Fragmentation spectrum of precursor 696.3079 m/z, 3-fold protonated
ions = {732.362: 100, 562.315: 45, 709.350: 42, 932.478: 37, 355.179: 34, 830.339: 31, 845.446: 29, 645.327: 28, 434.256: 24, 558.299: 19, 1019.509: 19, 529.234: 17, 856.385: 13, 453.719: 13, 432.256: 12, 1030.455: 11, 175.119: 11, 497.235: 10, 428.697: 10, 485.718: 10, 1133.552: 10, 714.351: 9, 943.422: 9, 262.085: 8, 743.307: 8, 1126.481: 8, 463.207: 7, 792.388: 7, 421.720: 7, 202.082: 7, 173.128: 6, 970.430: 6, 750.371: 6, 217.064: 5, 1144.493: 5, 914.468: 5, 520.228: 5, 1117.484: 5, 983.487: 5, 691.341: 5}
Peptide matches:
- [+304.2071]-EQM[+15.9949]M[+15.9949]NSSISSGS[+79.9663]GSLR, probability 90%
- [+304.2071]-EQM[+15.9949]M[+15.9949]NSSISSGSGS[+79.9663]LR, probability 5%
PTMs: a TMTpro tag on the N-terminus, oxidation on M3, oxidation on M4 and phosphorylation on S12
Monoisotopic mass: 2085.9033 Da
Intensity explained: 78%
Backbone bonds with an ion: 11 of 15
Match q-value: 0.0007
From protein: Disks large homolog 1 (DLG1, Q12959)
Species: Homo sapiens
Measured neutral mass: 2085.902 Da
Matched peaks (top candidate): y8-H3PO4 = 732.36, b2 = 562.32, b3 = 709.35, y10-H3PO4 = 932.48, y8 = 830.34, y9-H3PO4 = 845.45, y7-H3PO4 = 645.33, b1 = 434.26, y6-H3PO4 = 558.30, y11-H3PO4 = 1019.51, b4 = 856.39, y4 = 432.26, y10 = 1030.46, y1 = 175.12, y12-H3PO4 = 1133.55, y9 = 943.42, int(M[+15.9949]N) = 262.09, y7 = 743.31, b7-H2O = 1126.48, y9-H2O 2+ = 463.21, b4-CH4SO = 792.39, int(NS) = 202.08, b5 = 970.43, b7 = 1144.49, y11 = 1117.48, b3-H2O = 691.34

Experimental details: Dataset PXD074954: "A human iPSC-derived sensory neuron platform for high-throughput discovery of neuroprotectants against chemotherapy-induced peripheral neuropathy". The sample was obtained from Homo sapiens. Digest: trypsin. Instrument and fragmentation method: Orbitrap Ascend, HCD.